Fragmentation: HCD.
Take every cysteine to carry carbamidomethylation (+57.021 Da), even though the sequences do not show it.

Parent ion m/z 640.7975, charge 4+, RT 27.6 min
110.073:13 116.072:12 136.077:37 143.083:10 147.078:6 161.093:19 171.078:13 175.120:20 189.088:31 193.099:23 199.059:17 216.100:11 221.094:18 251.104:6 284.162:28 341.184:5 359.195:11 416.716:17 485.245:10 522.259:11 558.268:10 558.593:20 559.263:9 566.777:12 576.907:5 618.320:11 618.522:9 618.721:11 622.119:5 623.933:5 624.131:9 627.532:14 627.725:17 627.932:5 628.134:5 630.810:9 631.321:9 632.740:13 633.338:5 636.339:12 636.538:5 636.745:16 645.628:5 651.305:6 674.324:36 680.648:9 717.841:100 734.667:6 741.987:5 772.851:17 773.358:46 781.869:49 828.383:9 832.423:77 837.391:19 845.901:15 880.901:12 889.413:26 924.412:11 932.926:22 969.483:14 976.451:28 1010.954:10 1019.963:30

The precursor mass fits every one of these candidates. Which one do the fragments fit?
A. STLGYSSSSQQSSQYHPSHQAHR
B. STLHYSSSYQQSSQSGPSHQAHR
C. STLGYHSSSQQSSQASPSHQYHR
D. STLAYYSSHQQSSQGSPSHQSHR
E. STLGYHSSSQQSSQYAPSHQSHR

STLGYSSSSQQSSQYHPSHQAHR, listed as A.

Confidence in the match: 0.99
Assignments: y1 = 175.120, y7 = 832.423, y7^2 = 416.716, y8 = 969.483, y8^2 = 485.245, y9^2 = 566.777, y10^2 = 630.810, y11^2 = 674.324, y12^2 = 717.841, y13^2 = 781.869, y14^2 = 845.901, y15^2 = 889.413, y16^2 = 932.926, y17^2 = 976.451, y17^3 = 651.305, y18^2 = 1019.963, y19^3 = 734.667, b2 = 189.088, b4 = 359.195, b5 = 522.259, y9-NH3^2 = 558.268, y13-NH3^2 = 773.358, y14-NH3^2 = 837.391, y15-NH3^2 = 880.901, y16-NH3^2 = 924.412, y18-H2O^2 = 1010.954, b2-H2O = 171.078, b3-H2O = 284.162, b4-H2O = 341.184, a2 = 161.093, prec-NH3^4 = 636.538, internal GY-CO = 193.099, internal SQ = 216.100, internal GY = 221.094, internal YS = 251.104, H immonium = 110.073, Y immonium = 136.077